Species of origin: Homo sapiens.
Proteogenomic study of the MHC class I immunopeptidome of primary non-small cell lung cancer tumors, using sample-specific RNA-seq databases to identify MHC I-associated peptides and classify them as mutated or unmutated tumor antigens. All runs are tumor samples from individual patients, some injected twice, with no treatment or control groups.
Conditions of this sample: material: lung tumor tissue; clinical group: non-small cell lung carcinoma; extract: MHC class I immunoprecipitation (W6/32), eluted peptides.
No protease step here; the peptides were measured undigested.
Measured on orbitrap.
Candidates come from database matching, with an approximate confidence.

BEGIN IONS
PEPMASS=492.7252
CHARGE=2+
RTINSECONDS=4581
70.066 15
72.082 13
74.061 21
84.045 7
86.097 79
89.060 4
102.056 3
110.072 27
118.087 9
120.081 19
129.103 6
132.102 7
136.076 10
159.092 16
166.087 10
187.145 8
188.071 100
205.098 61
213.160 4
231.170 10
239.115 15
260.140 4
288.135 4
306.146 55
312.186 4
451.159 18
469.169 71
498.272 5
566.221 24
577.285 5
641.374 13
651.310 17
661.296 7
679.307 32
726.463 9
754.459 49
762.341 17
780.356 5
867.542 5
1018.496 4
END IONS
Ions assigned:
205.098 y1
306.146 y2
239.115 b2
469.169 b4
566.221 b5
679.307 b6
780.356 b7
288.135 y2-18
498.272 y4-18
451.159 b4-18
661.296 b6-18
762.341 b7-18
651.310 a6
70.066 P immonium
74.061 T immonium
86.097 L/I immonium
110.072 H immonium
159.092 W immonium
Leading candidate: HTDDPLTW (confident)
Chemical formula: C44H61N11O15
Monoisotopic mass: 983.4349 Da
Matched intensity: 62%
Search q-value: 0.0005
Residues the ladder does not order: H1-T2